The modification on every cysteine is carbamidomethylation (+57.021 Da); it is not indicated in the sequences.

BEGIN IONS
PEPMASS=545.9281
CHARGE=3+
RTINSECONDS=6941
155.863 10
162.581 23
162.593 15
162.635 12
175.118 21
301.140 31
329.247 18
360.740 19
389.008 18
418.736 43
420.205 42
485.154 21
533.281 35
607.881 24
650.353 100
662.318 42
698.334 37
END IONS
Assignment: APLSEAEFEEIMNR
Chance of being right: 90%
Modifications: none
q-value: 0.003
Observed mass: 1634.762 Da
Order not shown by the fragments: A1-E7, F8-E9, M12-N13
Fragment assignments: y1 at 175.118, y3 at 420.205, y4 at 533.281, y5 at 662.318, b7 at 698.334

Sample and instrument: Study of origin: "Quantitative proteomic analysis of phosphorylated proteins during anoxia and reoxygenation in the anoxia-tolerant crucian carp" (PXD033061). Species of origin: Carassius carassius. Sample conditions: material: brain; extract: phosphopeptides (TiO2 enrichment). The peptides result from digestion with trypsin. Which instrument? Q Exactive.